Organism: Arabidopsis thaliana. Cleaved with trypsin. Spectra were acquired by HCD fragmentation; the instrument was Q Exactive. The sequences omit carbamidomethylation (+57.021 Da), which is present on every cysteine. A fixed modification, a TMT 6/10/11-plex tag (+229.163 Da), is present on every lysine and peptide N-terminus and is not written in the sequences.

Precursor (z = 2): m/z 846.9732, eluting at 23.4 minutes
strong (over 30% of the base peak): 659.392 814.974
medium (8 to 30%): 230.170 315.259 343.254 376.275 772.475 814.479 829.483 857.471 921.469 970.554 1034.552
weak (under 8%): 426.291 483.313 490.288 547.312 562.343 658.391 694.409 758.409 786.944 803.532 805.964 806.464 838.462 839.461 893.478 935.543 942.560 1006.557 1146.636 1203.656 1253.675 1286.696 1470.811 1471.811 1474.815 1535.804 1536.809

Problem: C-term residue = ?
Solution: Lysine, K.

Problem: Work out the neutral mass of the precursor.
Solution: From (m/z − 1.00728) × 2 we get 1691.932 Da.

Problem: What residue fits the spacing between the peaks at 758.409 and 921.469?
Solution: The spacing comes out at 163.060. That corresponds to tyrosine (Y), residue mass 163.063.

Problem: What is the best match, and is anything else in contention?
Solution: IM(+15.99)GPNYIPGEK
Conf.: 99%

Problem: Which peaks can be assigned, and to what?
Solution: 814.97 [p-CH4SO++], 659.39 [y4], 230.17 [intact tag], 315.26 [a1], 970.55 [b7-CH4SO], 343.25 [b1], 857.47 [b6-CH4SO], 376.28 [y1], 1034.55 [b7], 921.47 [b6], 772.48 [y5], 1286.70 [y10-CH4SO], 1203.66 [y9], 490.29 [b2], 426.29 [b2-CH4SO], 1146.64 [y8], 694.41 [b5-CH4SO], 483.31 [b3-CH4SO], 893.48 [a6], 935.54 [y6], 547.31 [b3], 1006.56 [a7], 838.46 [p-NH3++], 1253.68 [b10-CH4SO], 562.34 [y3], 758.41 [b5]

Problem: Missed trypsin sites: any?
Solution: Zero missed sites.

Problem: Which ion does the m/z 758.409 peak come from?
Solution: You are looking at b5 at m/z 758.409, which corresponds to the first 5 residues (IMGPN), charge 1+.

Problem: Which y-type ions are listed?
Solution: y1, y3, y4, y5, y6, y8 and y9.

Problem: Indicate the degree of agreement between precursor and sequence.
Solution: Referenced to the computed m/z of 846.9734, the error is -0.2 ppm.